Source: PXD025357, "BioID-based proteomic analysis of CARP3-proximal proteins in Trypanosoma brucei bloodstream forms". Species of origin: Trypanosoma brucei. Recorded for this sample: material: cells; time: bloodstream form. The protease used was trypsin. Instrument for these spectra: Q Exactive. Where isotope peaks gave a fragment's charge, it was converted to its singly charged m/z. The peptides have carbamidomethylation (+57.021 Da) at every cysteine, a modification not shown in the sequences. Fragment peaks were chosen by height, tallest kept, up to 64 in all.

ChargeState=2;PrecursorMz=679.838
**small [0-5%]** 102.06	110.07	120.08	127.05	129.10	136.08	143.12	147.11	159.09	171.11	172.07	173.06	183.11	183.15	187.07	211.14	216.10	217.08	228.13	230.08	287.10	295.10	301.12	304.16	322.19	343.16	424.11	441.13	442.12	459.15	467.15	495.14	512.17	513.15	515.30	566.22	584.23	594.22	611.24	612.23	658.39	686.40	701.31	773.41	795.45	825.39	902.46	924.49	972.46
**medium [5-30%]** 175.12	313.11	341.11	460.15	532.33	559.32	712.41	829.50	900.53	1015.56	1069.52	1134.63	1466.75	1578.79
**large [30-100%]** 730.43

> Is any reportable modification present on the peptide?
No, none to report.

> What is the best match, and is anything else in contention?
{"GDGNDAVPTPLFR": "99%"}

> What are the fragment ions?
* 730.43 = y6
* 829.50 = y7
* 900.53 = y8
* 175.12 = y1
* 712.41 = y6-H2O
* 1015.56 = y9
* 532.33 = y4
* 143.12 = AV-CO internal
* 442.12 = b5-NH3
* 120.08 = imm. F
* 515.30 = y4-NH3
* 287.10 = DGN internal
* 322.19 = y2
* 187.07 = DA internal
* 171.11 = AV internal
* 230.08 = b3
* 612.23 = b7-NH3
* 173.06 = b2
* 172.07 = GN internal
* 459.15 = b5
* 183.15 = PL-CO internal
* 301.12 = NDA internal
* 512.17 = b6-H2O
* 611.24 = b7-H2O
* 211.14 = PL internal

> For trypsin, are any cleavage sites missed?
Missed sites: 0.

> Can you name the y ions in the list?
y1, y2, y4, y6, y7, y8 and y9.

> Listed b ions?
b2, b3 and b5.

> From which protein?
Paraflagellar rod component (Tb10.6k15.1510, Q38A81), residues 148 to 160.